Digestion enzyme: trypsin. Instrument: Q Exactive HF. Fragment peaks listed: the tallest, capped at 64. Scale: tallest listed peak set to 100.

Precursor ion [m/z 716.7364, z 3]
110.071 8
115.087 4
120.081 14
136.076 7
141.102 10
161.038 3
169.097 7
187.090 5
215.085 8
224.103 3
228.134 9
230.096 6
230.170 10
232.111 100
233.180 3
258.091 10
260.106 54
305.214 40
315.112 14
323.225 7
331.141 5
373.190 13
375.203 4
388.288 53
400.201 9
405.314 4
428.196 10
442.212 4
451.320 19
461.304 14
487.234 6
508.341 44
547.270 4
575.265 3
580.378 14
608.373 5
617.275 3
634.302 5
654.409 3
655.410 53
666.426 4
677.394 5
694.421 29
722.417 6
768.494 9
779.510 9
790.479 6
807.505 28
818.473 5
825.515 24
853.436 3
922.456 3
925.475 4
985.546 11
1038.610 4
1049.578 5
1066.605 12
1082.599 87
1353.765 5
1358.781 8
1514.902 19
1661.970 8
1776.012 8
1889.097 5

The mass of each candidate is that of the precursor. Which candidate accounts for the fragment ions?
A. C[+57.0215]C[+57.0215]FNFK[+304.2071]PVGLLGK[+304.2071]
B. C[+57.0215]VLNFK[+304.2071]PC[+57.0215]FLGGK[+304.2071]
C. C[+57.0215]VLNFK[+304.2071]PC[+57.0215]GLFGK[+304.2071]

Choose C, C[+57.0215]VLNFK[+304.2071]PC[+57.0215]GLFGK[+304.2071].

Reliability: high, 99%
Fragment assignments:
120.081 immonium F
228.134 internal LN
230.096 internal PC[+57.0215]-CO
232.111 a2
258.091 internal PC[+57.0215]
260.106 b2
305.214 cleaved tag
315.112 internal PC[+57.0215]G
331.141 internal C[+57.0215]GL
373.190 b3
375.203 internal LNF
428.196 internal PC[+57.0215]GL
451.320 y1
487.234 b4
508.341 y2
575.265 internal PC[+57.0215]GLF
580.378 internal FK[+304.2071]
617.275 b5-NH3
634.302 b5
655.410 y3
694.421 internal NFK[+304.2071]
768.494 y4
807.505 internal LNFK[+304.2071]
825.515 y5
985.546 y6
1038.610 a6
1049.578 b6-NH3
1066.605 b6
1082.599 y7
1514.902 y8
1661.970 y9
1776.012 y10
1889.097 y11